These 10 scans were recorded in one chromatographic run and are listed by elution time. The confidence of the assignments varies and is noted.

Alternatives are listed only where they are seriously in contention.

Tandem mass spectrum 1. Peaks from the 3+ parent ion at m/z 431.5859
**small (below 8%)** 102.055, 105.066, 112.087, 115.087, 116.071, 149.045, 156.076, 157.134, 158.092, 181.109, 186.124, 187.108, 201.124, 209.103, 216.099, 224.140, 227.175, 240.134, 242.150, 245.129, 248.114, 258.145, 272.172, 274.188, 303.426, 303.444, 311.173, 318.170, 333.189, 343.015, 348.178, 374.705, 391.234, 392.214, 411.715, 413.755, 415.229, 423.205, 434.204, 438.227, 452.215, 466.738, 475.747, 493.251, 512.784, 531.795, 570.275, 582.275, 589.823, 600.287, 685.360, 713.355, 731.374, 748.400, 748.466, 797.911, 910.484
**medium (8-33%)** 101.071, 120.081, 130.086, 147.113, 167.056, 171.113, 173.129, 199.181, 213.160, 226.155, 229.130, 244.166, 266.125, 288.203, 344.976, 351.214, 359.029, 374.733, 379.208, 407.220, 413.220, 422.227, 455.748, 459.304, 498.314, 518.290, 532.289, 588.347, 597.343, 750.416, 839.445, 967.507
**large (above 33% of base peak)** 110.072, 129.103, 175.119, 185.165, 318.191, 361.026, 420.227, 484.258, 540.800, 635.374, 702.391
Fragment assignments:
* 175.119 = y1 +R
* 274.188 = y2 +V
* 459.304 = y3 +K(cam)
* 588.347 = y4 +E
* 702.391 = y5 +N
* 839.445 = y6 +H
* 420.227 = y6^2
* 910.484 = y7 +A
* 455.748 = y7^2
* 967.507 = y8 +G
* 484.258 = y8^2
* 540.800 = y9^2 +L
* 597.343 = y10^2 +I
* 213.160 = b2 +VI
* 158.092 = y1-NH3
* 685.360 = y5-NH3
* 411.715 = y6-NH3^2
* 475.747 = y8-NH3^2
* 531.795 = y9-H2O^2
* 532.289 = y9-NH3^2
* 185.165 = a2
* 171.113 = internal-LG
* 181.109 = internal-AH-CO
* 199.181 = internal-IL-CO
* 209.103 = internal-AH
* 227.175 = internal-IL
* 242.150 = internal-LGA
* 266.125 = internal-GAH
* 379.208 = internal-LGAH
* 102.055 = imm(E)
* 110.072 = imm(H)
* 112.087 = imm(R-NH3)
Suggested sequence: VILGAHNEK(cam)VR - 0.90
Formula: C56H97N19O16; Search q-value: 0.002; Measured neutral mass: 1291.736 Da

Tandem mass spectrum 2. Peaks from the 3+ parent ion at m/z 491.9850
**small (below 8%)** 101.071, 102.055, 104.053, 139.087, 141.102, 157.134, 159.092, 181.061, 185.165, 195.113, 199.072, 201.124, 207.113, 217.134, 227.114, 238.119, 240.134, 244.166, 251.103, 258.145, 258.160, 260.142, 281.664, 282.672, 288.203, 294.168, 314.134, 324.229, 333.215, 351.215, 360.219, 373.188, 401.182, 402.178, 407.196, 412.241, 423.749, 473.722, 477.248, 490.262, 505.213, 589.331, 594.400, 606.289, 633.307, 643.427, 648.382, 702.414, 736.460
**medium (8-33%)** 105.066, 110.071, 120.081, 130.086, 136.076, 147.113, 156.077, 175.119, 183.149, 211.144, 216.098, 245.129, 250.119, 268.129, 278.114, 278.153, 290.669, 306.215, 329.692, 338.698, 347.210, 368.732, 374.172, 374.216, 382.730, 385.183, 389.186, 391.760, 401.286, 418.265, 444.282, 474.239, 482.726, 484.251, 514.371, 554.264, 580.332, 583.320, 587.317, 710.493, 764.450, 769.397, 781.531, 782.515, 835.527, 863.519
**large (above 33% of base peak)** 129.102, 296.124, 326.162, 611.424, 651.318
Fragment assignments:
* 175.119 = y1 +R
* 288.203 = y2 +L
* 401.286 = y3 +I
* 514.371 = y4 +I
* 611.424 = y5 +P
* 306.215 = y5^2
* 710.493 = y6 +V
* 781.531 = y7 +A
* 294.168 = b2 +RH
* 580.332 = b4 +TK(cam)
* 290.669 = b4^2
* 347.210 = b5^2 +L
* 764.450 = b6 +A
* 382.730 = b6^2
* 863.519 = b7 +V
* 594.400 = y5-NH3
* 281.664 = b4-H2O^2
* 338.698 = b5-NH3^2
* 374.216 = b6-NH3^2
* 423.749 = b7-NH3^2
* 736.460 = a6
* 835.527 = a7
* 324.229 = internal-PII
* 110.071 = imm(H)
Suggested sequence: RHTK(cam)LAVPIILR - 0.70
Measured neutral mass: 1472.933 Da

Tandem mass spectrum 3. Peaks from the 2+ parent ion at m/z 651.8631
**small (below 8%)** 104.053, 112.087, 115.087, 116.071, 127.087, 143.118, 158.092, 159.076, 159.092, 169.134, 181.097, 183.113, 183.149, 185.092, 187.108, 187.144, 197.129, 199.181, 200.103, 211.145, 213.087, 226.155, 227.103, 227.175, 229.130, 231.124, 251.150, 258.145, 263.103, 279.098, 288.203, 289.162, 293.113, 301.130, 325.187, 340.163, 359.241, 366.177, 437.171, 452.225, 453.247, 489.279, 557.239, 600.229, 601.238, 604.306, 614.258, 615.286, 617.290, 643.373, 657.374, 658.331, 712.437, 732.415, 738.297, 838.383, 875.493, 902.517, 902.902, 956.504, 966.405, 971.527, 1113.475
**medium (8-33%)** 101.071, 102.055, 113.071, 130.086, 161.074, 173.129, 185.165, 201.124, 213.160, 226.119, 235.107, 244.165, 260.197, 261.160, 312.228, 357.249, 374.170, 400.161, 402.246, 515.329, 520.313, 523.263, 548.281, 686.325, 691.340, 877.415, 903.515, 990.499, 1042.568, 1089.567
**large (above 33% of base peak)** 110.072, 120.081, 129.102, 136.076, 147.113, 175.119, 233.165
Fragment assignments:
* 147.113 = y1 +K
* 260.197 = y2 +L
* 357.249 = y3 +P
* 520.313 = y4 +Y
* 657.374 = y5 +H
* 971.527 = y8 +SNL
* 1042.568 = y9 +A
* 261.160 = b2 +FL
* 129.102 = y1-H2O
* 130.086 = y1-NH3
* 233.165 = a2
* 452.225 = internal-SNLH
* 110.072 = imm(H)
* 120.081 = imm(F)
* 136.076 = imm(Y)
Suggested sequence: FLASNLHYPLK - 0.99
Formula: C63H95N15O15; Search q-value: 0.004; Measured neutral mass: 1301.712 Da

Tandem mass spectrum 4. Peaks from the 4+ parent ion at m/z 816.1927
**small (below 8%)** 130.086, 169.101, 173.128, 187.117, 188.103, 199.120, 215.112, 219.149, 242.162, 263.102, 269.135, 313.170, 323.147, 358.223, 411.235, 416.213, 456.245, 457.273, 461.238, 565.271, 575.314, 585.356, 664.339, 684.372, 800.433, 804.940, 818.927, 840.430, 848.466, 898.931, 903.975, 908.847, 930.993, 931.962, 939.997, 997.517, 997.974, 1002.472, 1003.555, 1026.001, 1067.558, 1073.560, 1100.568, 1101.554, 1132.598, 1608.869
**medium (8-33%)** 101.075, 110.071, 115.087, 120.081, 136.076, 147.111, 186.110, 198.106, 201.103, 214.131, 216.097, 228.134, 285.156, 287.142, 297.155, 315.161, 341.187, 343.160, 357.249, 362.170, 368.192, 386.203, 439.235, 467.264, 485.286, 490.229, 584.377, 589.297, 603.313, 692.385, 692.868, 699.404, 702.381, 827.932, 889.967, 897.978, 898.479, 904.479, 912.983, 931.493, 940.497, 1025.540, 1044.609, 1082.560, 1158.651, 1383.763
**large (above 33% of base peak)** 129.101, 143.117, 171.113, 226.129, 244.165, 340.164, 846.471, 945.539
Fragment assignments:
* 147.111 = y1 +K
* 244.165 = y2 +P
* 357.249 = y3 +I
* 584.377 = y5 +VQ
* 699.404 = y6 +D
* 846.471 = y7 +F
* 945.539 = y8 +V
* 1044.609 = y9 +V
* 1158.651 = y10 +N
* 1383.763 = y12 +PQ
* 692.385 = y12^2
* 1608.869 = y14 +PQ
* 804.940 = y14^2
* 171.113 = b2 +VA
* 285.156 = b3 +N
* 386.203 = b4 +T
* 939.997 = b16^2
* 129.101 = y1-H2O
* 130.086 = y1-NH3
* 368.192 = b4-H2O
* 467.264 = b5-H2O
* 818.927 = b14-NH3^2
* 930.993 = b16-H2O^2
* 931.493 = b16-NH3^2
* 143.117 = a2
* 188.103 = internal-NT-CO
* 216.097 = internal-NT
* 228.134 = internal-VQ
* 263.102 = internal-FD
* 340.164 = internal-PQN
* 343.160 = internal-DVQ
* 362.170 = internal-VFD
* 456.245 = internal-DVQI
* 461.238 = internal-VVFD
* 490.229 = internal-FDVQ
* 565.271 = internal-PQPQN
* 664.339 = internal-PQPQNV
* 110.071 = imm(H)
* 120.081 = imm(F)
* 940.497 = b16^2 iso1
Suggested sequence: VANTVIQTK(hex)VVNHSPQPQNVVFDVQIPK - 0.80
Measured neutral mass: 3260.742 Da

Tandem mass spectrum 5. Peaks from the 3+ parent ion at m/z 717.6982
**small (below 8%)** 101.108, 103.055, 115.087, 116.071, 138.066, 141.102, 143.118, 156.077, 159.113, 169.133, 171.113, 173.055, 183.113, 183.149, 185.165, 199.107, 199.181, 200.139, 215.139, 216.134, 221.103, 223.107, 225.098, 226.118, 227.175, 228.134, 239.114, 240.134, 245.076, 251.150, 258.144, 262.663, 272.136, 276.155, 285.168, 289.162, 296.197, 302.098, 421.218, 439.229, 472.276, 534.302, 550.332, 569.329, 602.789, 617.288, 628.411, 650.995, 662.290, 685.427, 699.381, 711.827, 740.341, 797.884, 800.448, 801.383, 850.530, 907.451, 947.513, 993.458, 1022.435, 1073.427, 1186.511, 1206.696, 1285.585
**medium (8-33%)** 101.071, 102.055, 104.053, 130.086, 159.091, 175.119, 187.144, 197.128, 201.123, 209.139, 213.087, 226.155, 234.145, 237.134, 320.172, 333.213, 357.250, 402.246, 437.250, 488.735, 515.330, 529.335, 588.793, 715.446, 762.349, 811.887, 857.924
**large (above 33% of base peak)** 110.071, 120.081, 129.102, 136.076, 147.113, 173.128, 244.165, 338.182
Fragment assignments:
* 147.113 = y1 +K
* 234.145 = y2 +S
* 333.213 = y3 +V
* 529.335 = y5 +PV
* 628.411 = y6 +V
* 685.427 = y7 +G
* 800.448 = y8 +D
* 947.513 = y9 +F
* 801.383 = y15^2
* 857.924 = y16^2 +L
* 907.451 = y17^2 +V
* 650.995 = y18^3 +H
* 201.123 = b2 +SL
* 338.182 = b3 +H
* 437.250 = b4 +V
* 550.332 = b5 +L
* 602.789 = b11^2
* 762.349 = b14^2 +FDG
* 811.887 = b15^2 +V
* 129.102 = y1-H2O
* 130.086 = y1-NH3
* 216.134 = y2-H2O
* 183.113 = b2-H2O
* 320.172 = b3-H2O
* 173.128 = a2
* 169.133 = internal-VP-CO
* 173.055 = internal-DG
* 197.128 = internal-VP
* 209.139 = internal-HV-CO
* 237.134 = internal-HV
* 251.150 = internal-LH
* 296.197 = internal-VPV
* 101.108 = imm(K)
* 110.071 = imm(H)
* 120.081 = imm(F)
Suggested sequence: SLHVLDTFD(-h2o)GHFDGVPVVSK - 0.30 / SLHVLD(-h2o)TFDGHFDGVPVVSK - 0.30 / SLHVLDT(-h2o)FDGHFDGVPVVSK - 0.25
The doubt is over which residue is modified.
Measured neutral mass: 2150.073 Da

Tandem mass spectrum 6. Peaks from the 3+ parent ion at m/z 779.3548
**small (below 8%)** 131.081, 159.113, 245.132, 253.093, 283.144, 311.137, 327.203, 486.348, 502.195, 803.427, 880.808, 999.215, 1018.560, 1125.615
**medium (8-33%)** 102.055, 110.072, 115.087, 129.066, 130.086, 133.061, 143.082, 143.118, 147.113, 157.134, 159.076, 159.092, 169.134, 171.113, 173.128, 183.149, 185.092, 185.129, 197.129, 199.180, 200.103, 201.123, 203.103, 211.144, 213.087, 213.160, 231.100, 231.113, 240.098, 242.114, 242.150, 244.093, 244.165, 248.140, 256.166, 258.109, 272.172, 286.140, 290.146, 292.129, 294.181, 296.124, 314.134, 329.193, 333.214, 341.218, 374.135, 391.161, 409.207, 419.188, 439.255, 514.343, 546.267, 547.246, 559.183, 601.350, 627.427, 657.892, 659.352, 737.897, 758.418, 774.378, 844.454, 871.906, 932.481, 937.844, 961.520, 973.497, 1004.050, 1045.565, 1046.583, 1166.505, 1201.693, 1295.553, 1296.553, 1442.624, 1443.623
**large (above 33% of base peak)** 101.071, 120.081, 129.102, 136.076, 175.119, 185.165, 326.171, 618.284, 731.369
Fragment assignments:
* 147.113 = y1 +K
* 294.181 = y2 +F
* 409.207 = y3 +D
* 546.267 = y4 +H
* 659.352 = y5 +L
* 774.378 = y6 +D
* 1166.505 = y9 +DNY
* 1295.553 = y10 +E
* 1442.624 = y11 +F
* 213.160 = b2 +VI
* 341.218 = b3 +Q
* 731.369 = b6 +FDQ
* 129.102 = y1-H2O
* 130.086 = y1-NH3
* 185.165 = a2
* 391.161 = internal-QFD
* 101.071 = imm(Q)
* 102.055 = imm(E)
* 110.072 = imm(H)
* 120.081 = imm(F)
* 136.076 = imm(Y)
* 1296.553 = y10 iso1
* 1443.623 = y11 iso1
Suggested sequence: VIQFDQYFEDNYDLHDFK - 0.99
Formula: C109H146N24O34; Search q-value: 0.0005; Measured neutral mass: 2335.043 Da

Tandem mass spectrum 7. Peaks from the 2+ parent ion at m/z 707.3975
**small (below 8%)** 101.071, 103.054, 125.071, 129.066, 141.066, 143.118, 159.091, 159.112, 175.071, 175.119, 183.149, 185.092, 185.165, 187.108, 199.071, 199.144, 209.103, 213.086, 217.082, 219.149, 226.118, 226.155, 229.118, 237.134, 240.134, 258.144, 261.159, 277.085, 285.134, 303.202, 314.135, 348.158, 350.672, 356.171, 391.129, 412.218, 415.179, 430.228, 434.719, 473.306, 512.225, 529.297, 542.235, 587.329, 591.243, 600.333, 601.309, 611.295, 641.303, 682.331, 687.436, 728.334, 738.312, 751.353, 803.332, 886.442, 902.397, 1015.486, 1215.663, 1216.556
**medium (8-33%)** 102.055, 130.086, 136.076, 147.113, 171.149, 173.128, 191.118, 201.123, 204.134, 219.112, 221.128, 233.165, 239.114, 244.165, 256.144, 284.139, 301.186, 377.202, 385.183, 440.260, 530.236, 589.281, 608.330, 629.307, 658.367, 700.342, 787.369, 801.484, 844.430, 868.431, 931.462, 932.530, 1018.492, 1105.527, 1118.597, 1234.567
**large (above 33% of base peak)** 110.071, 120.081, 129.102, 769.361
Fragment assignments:
* 147.113 = y1 +K
* 473.306 = y4 +NLV
* 687.436 = y6 +TI
* 801.484 = y7 +N
* 932.530 = y8 +M
* 1118.597 = y9 +W
* 1215.663 = y10 +P
* 608.330 = y10^2
* 199.144 = b2 +VV
* 129.102 = y1-H2O
* 130.086 = y1-NH3
* 171.149 = a2
* 159.091 = imm(W)
Suggested sequence: VVPWMNTINLVK - 0.90
Formula: C66H108N16O16S; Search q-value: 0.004; Measured neutral mass: 1412.780 Da

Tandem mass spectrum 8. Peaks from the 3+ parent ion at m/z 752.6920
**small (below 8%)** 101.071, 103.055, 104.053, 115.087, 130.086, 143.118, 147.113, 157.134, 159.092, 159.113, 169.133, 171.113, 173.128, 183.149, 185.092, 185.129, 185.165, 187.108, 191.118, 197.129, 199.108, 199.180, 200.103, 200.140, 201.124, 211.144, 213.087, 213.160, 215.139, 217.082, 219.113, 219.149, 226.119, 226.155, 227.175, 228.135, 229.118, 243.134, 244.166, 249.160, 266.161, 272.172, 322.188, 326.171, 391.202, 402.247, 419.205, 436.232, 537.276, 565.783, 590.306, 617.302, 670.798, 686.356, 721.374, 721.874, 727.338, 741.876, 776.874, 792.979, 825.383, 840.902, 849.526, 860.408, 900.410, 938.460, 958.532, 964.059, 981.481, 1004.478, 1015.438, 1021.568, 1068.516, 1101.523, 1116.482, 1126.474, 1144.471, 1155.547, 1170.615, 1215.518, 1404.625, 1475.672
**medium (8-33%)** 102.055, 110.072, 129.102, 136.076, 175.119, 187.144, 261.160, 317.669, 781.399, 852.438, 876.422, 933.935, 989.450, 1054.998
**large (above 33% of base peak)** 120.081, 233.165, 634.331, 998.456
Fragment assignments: none made
Suggested sequence: unassigned
Measured neutral mass: 2255.054 Da

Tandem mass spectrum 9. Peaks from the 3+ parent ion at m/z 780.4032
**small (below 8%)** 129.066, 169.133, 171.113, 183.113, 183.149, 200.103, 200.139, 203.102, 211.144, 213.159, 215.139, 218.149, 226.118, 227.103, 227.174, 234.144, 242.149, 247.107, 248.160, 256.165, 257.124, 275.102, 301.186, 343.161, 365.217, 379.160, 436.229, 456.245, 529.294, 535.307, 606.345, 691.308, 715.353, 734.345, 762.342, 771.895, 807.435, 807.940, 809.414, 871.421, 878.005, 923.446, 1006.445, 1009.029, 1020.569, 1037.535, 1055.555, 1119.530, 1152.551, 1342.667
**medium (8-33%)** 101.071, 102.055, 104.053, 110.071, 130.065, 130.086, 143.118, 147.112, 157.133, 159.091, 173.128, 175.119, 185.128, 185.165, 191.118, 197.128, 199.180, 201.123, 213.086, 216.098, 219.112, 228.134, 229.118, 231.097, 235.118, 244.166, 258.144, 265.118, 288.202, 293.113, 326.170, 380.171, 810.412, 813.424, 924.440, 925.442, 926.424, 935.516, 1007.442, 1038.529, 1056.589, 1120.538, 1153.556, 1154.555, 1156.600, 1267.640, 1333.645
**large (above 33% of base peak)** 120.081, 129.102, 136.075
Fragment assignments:
* 147.112 = y1 +K
* 248.160 = y2 +T
* 813.424 = y6
* 1055.555 = y8 +EL
* 1156.600 = y9 +T
* 1342.667 = y10 +W
* 229.118 = b2 +LD
* 456.245 = b4 +LN
* 129.102 = y1-H2O
* 130.086 = y1-NH3
* 1037.535 = y8-H2O
* 1038.529 = y8-NH3
* 807.435 = b8-H2O
* 1267.640 = b12-NH3
* 201.123 = a2
* 101.071 = imm(Q)
* 102.055 = imm(E)
* 110.071 = imm(H)
* 159.091 = imm(W)
Suggested sequence: LDLNLGAQATWTELPW(diox)LHTK - 0.35
Measured neutral mass: 2338.188 Da

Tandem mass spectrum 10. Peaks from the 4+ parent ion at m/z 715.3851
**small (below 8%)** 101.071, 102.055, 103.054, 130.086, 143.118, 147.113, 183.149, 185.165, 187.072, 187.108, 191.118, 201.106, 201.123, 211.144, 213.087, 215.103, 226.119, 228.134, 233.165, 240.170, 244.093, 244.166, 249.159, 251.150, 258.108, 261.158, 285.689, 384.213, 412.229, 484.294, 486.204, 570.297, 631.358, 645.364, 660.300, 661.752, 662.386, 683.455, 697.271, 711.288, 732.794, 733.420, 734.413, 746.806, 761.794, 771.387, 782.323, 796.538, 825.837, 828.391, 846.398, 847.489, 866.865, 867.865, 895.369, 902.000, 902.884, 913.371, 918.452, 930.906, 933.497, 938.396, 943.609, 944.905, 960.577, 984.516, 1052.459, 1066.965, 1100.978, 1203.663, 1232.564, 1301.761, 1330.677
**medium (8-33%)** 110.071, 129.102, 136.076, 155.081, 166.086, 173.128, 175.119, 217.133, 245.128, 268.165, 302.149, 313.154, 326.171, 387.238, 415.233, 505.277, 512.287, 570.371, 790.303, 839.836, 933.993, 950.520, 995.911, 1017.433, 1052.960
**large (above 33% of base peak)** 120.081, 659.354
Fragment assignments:
* 175.119 = y1 +R
* 570.371 = y5
* 285.689 = y5^2
* 683.455 = y6 +I
* 796.538 = y7 +I
* 943.609 = y8 +F
* 1301.761 = y11 +DDK
* 902.000 = y15^2
* 950.520 = y16^2 +P
* 213.087 = b2 +N(deam)P
* 660.300 = b6
* 846.398 = b8 +VS
* 828.391 = b8-H2O
* 268.165 = internal-IPG
* 486.204 = internal-PMQE
* 101.071 = imm(Q)
* 102.055 = imm(E)
* 120.081 = imm(F)
* 136.076 = imm(Y)
Suggested sequence: N(deam)PNGYLVSIPMQELDDKFIIPGLKR - 0.60 / NPN(deam)GYLVSIPMQELDDKFIIPGLKR - 0.30
The doubt is over which residue is modified.
Measured neutral mass: 2857.511 Da

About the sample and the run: Peptides were generated by digestion with trypsin. The instrument in this experiment was Q Exactive HF-X.